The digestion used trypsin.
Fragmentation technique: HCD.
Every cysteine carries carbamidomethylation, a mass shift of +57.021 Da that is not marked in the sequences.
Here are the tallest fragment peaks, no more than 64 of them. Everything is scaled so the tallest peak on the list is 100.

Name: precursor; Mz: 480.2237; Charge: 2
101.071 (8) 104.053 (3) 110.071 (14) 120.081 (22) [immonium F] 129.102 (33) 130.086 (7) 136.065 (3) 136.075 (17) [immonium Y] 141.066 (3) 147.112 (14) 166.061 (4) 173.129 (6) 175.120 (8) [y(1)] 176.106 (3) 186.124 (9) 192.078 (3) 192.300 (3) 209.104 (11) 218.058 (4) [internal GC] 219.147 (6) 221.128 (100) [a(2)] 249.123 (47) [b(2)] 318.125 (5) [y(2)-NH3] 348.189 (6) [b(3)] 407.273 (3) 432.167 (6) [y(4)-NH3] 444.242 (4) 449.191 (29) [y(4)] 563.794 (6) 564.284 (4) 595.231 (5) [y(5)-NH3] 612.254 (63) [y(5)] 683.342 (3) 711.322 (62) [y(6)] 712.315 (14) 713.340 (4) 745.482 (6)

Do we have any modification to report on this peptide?
The answer is no.

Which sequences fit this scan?
TFVYGGCR, 95%